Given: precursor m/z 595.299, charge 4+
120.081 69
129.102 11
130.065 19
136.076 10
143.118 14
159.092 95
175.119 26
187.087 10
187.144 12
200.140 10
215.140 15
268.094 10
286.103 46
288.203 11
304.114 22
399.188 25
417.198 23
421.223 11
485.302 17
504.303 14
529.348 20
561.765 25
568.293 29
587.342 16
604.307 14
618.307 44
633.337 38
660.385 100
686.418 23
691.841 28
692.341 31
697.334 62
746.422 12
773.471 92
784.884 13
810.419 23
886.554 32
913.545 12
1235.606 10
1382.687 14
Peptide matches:
1. DKPM[+15.9949]HPLETGLFWIEFVM[+15.9949]R: good
Mods: oxidation on M4 and oxidation on M18
Elemental formula: C110H164N26O29S2
Calculated monoisotopic mass: 2377.1599 Da
Share of listed intensity explained: 49%
Backbone bonds with an ion: 8 of 18
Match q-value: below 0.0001
Residues the ladder does not order: D1-G10, V17-M18
Identified fragments: 120.081 is Imm-F, 159.092 is Imm-W, 175.119 is y1, 421.223 is y3, 561.765 is b10++, 568.293 is y4, 604.307 is b15+++, 618.307 is b11++, 633.337 is y5-CH4SO, 691.841 is b12++, 692.341 is b12++ isotope, 697.334 is y5, 746.422 is y6-CH4SO, 784.884 is b13++, 810.419 is y6, 1235.606 is b11, 1382.687 is b12

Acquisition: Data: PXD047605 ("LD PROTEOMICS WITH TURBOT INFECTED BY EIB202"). Taxonomy: Scophthalmus maximus. Conditions of this sample: material: liver lipid droplets; time: 48 hours post-injection; treatment: PBS injection (control). The enzyme used for digestion was trypsin. Data were collected with HCD fragmentation on Q Exactive HF.